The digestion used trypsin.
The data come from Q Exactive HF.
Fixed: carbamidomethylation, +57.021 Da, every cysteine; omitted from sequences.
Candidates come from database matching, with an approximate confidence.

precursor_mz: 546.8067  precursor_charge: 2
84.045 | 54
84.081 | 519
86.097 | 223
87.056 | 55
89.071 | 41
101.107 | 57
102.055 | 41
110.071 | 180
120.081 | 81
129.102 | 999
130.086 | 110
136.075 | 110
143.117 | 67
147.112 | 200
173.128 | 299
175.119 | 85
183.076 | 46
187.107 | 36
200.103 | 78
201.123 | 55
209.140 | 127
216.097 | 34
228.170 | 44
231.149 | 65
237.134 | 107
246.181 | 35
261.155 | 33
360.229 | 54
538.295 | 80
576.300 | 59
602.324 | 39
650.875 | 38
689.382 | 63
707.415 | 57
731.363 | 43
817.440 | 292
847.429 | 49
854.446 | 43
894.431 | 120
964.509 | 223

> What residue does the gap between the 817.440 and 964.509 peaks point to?
The distance between the peaks is 147.069, which fits the residue mass of phenylalanine (F), 147.068.

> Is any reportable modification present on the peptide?
Negative.

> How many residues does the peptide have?
It contains 10 residues.

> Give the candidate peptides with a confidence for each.
1. KFGALSENVK (near certain)

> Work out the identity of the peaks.
y1 +K at 147.112, y2 +V at 246.181, y5 +SEN at 576.300, y6 +L at 689.382, y8 +GA at 817.440, y9 +F at 964.509, b8 at 847.429, y1-H2O at 129.102, y1-NH3 at 130.086, y2-H2O at 228.170, a1 at 101.107, precursor-NH3^2+ at 538.295, imm(E-H2O) at 84.045, imm(K-NH3) at 84.081, imm(L/I) at 86.097, imm(N) at 87.056, imm(E) at 102.055, imm(F) at 120.081